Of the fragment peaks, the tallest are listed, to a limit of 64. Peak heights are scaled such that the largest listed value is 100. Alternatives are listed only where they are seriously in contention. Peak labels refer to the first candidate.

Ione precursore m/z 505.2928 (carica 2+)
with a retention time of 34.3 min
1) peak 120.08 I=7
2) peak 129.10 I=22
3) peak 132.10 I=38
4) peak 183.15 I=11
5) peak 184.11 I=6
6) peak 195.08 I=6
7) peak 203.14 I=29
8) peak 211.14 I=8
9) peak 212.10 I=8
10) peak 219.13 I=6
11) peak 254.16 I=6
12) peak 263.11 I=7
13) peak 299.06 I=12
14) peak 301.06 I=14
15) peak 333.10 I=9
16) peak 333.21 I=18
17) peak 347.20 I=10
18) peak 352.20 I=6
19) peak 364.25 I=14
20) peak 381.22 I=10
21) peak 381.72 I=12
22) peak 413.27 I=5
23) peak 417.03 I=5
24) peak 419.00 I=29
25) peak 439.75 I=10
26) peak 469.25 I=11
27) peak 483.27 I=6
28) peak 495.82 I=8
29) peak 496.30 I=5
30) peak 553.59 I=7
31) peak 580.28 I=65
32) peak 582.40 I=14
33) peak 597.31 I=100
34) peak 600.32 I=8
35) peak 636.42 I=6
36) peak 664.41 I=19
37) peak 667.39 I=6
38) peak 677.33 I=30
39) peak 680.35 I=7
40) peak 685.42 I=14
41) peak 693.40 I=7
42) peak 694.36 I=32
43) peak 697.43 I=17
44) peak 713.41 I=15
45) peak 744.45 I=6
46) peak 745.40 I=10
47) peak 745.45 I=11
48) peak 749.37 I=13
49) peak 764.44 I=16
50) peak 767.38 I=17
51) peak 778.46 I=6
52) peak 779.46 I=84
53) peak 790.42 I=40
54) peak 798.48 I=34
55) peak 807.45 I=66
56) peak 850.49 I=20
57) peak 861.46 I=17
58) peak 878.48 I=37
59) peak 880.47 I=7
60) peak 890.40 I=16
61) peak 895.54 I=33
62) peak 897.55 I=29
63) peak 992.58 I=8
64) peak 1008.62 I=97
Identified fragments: y_1 +L (132.10); y_2 +A (203.14); y_4 +PL (413.27); y_6 +RQ (697.43); y_7 +T (798.48); y_8 +P (895.54); b_2 +NP (212.10); b_4 +TR (469.25); b_5 +Q (597.31); b_6 +P (694.36); b_7 +L (807.45); b_8 +A (878.48); b_8²⁺ (439.75); b_2-NH3 (195.08); b_5-NH3 (580.28); b_6-NH3 (677.33); b_7-NH3 (790.42); b_8-NH3 (861.46); a_2 (184.11); a_7 (779.46); a_8 (850.49); int PL-CO (183.15); int PL (211.14); int PTRQ (483.27); int PTRQPL (693.40)
ID: NPTRQPLAL
Posterior probability: 0.99
Alternative assignments: none close
PTMs: none
Precursor error: -0.6 ppm
Cleavages seen: 8 of 8
From protein: Interleukin enhancer-binding factor 2 (ILF2, Q12905)
Position in protein: 256-264
Species: Homo sapiens
Measured neutral mass: 1008.571 Da

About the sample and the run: Source organism: Homo sapiens. Experimental condition: strain: C1R.B*07:02; material: B-lymphoblastoid cells; genotype: transfected with HLA-B*07:02; treatment: uninfected; extract: HLA class I peptides immunopurified with W6/32 antibody; fraction: pool 6. Enzyme: none (no digestion step). Instrument = Q Exactive.